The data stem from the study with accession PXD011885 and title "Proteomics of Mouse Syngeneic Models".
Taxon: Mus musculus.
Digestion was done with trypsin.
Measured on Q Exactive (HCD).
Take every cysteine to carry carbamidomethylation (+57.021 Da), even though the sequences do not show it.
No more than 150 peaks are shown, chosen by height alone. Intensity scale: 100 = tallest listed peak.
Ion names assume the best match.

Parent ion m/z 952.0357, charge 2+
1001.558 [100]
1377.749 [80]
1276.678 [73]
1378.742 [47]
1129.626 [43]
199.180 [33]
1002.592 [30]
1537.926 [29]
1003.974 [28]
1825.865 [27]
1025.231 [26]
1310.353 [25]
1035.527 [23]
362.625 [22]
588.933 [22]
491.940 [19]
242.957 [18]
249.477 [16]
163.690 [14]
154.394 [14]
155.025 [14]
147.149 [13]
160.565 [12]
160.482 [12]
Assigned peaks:
m/z 199.180: a(2)
m/z 1001.558: y(9)
m/z 1129.626: y(10)
m/z 1276.678: y(11)
m/z 1377.749: y(12)
m/z 1378.742: y(12) isotope
Interpretation: LIEGLTFQGLDSLEVLR (highly likely, 90%)
Modified residues: none; Monoisotopic mass: 1902.0462 Da; Precursor mass error: +5.6 ppm; Explained intensity: 51%; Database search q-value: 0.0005; Protein match: Leucine-rich repeats and immunoglobulin-like domains protein 1 (Lrig1, P70193); Protein positions: 227-243; Protein's organism: Mus musculus; Neutral mass: 1902.057 Da